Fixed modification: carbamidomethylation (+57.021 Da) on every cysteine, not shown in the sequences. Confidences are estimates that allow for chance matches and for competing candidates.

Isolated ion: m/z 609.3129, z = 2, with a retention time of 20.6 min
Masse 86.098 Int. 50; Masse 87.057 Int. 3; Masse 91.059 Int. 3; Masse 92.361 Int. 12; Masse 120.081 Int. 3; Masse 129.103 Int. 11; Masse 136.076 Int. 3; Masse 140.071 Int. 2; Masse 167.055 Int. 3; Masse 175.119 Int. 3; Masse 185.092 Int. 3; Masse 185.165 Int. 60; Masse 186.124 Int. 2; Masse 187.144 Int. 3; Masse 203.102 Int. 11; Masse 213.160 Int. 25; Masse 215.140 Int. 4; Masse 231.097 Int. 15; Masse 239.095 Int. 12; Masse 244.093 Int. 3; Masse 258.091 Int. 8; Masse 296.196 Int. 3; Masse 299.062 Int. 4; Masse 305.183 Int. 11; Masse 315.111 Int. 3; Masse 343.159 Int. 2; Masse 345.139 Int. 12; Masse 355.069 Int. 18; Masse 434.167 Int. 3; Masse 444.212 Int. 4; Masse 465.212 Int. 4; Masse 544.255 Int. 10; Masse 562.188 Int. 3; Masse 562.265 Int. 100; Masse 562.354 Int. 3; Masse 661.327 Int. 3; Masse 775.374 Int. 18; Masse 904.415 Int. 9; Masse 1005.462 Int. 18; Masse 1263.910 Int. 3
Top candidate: VLTENVPCGTK (confidence 99%)
Formula: C51H88N14O18S
Theoretical neutral mass: 1216.6122 Da
Bond coverage: 7 of 10
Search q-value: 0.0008
Protein match: Mucin-5AC (LOC106562293, A0ABM3CII3)
Measured neutral mass: 1216.611 Da
Assigned peaks:
m/z 86.098: imm(L/I)
m/z 129.103: y1-H2O
m/z 185.165: a2
m/z 187.144: internal-LT-CO
m/z 203.102: internal-TE-CO
m/z 213.160: b2
m/z 215.140: internal-LT
m/z 231.097: internal-TE
m/z 244.093: internal-EN
m/z 258.091: internal-PC
m/z 296.196: b3-H2O
m/z 305.183: y3
m/z 315.111: internal-PCG
m/z 343.159: internal-ENV
m/z 345.139: internal-TEN
m/z 444.212: internal-TENV
m/z 465.212: y4
m/z 544.255: y5-H2O
m/z 562.265: y5
m/z 661.327: y6
m/z 775.374: y7
m/z 904.415: y8
m/z 1005.462: y9

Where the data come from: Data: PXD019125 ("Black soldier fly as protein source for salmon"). The sample was taken from Salmo salar. The peptides result from digestion with trypsin. Tandem mass spectra were obtained on Q Exactive by means of HCD fragmentation.